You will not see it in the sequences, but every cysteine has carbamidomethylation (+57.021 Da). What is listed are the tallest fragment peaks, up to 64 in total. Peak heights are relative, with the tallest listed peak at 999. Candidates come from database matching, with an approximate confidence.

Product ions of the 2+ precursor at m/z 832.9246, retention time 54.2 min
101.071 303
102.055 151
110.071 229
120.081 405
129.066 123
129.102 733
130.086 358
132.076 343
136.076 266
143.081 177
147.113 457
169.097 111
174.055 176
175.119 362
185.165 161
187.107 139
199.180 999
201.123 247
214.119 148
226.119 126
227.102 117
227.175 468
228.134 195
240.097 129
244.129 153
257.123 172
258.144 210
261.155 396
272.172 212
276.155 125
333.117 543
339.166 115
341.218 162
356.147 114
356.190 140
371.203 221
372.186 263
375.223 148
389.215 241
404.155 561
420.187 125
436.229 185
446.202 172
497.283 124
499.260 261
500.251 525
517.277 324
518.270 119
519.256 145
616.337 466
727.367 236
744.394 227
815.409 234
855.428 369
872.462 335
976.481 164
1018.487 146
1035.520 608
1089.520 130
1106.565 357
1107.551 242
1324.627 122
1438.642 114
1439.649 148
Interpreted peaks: Q immonium (101.07), y1-H2O (129.10), y1-NH3 (130.09), Y immonium (136.08), y1 (147.11), a2 (199.18), b2 (227.18), LN internal (228.13), y2-NH3 (244.13), QQ internal (257.12), y2 (261.16), NW(diox) internal (333.12), b3 (341.22), QQV internal (356.19), y3-H2O (371.20), y3-NH3 (372.19), y3 (389.22), NW(diox)A internal (404.16), YQQ internal (420.19), LNW(diox) internal (446.20), y4-H2O (499.26), y4-NH3 (500.25), y4 (517.28), y8²⁺ (518.27), YQQV internal (519.26), y5 (616.34), y6-NH3 (727.37), y6 (744.39), y7-NH3 (855.43), y7 (872.46), y8-NH3 (1018.49), y8 (1035.52), y9-NH3 (1089.52), y9 (1106.57), y10 (1324.63), y11 (1438.64), y11 isotope (1439.65)
Match: LLNW(diox)AYQQVQQNK
Probability: 0.90
Modifications: dioxidation on W4 | Molecular formula: C74H113N21O23 | Monoisotopic mass: 1663.8318 Da | Explained intensity: 70% | Precursor neutral mass: 1663.835 Da

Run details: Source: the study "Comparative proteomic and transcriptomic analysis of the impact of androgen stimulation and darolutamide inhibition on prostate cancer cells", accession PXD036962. The sample comes from Homo sapiens. Conditions of this sample: strain: VCaP; material: prostate cancer cell line. Proteolysis was carried out with trypsin. The measurements used Q Exactive Plus as the mass spectrometer and HCD for fragmentation.